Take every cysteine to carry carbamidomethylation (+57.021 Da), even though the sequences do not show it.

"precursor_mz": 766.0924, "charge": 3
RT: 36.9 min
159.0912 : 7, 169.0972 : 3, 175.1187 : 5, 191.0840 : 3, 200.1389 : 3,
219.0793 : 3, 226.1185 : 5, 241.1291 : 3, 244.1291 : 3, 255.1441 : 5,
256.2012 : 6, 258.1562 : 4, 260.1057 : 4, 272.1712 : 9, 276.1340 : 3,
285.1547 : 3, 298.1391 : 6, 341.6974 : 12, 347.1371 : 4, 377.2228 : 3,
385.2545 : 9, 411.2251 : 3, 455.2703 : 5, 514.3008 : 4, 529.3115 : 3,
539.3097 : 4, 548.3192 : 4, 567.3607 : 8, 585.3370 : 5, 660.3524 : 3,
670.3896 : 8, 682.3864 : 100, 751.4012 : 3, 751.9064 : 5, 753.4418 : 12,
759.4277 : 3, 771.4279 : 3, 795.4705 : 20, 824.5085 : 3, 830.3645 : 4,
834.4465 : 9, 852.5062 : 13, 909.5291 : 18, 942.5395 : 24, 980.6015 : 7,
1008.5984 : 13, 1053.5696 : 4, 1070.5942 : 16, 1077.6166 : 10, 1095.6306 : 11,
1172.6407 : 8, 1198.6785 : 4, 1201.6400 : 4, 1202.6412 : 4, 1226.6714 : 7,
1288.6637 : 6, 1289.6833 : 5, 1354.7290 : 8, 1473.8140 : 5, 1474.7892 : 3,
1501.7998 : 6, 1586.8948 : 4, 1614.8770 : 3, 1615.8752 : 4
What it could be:
1. TRPVLWVGVSMQFIPAEIPR | 99%
Formula: C107H170N28O26S
Theoretical neutral mass: 2295.2562 Da
Precursor error: -0.4 ppm
Intensity explained: 87%
Bonds covered: 16 of 19
Observed mass: 2295.255 Da
Peak assignments:
m/z 159.09: imm. W
m/z 169.10: PA internal
m/z 175.12: y1
m/z 191.08: SM-28 internal
m/z 219.08: SM internal
m/z 226.12: GVS-18 internal
m/z 241.13: b2-17
m/z 244.13: GVS internal
m/z 255.14: y2-17
m/z 258.16: b2
m/z 260.11: MQ internal
m/z 272.17: y2
m/z 276.13: QF internal
m/z 298.14: PAE internal
m/z 341.70: y6(2+)
m/z 347.14: SMQ internal
m/z 377.22: b6(2+)
m/z 385.25: y3
m/z 411.23: IPAE internal
m/z 455.27: b8(2+)
m/z 514.30: y4
m/z 539.31: b10-18(2+)
m/z 548.32: b10(2+)
m/z 567.36: b5
m/z 585.34: y5
m/z 682.39: y6
m/z 751.40: b13(2+)
m/z 751.91: b13(2+) iso1
m/z 753.44: b6
m/z 795.47: y7
m/z 824.51: a7
m/z 852.51: b7
m/z 909.53: b8
m/z 942.54: y8
m/z 980.60: a9
m/z 1008.60: b9
m/z 1053.57: y9-17
m/z 1070.59: y9
m/z 1077.62: b10-18
m/z 1095.63: b10
m/z 1198.68: a11
m/z 1201.64: y10
m/z 1202.64: y10 iso1
m/z 1226.67: b11
m/z 1288.66: y11
m/z 1354.73: b12
m/z 1501.80: b13
m/z 1586.89: a14
m/z 1614.88: b14
m/z 1615.88: b14 iso1

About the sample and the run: Organism of origin: Homo sapiens. The study asks which proteins human primary monocyte-derived macrophages secrete in extracellular vesicles during influenza A virus infection. Vesicles were isolated from macrophage culture supernatants and analysed by LC-MS/MS. The sample: material: extracellular vesicles from monocyte-derived macrophages. For digestion, trypsin was used. Note that fragmentation was by HCD.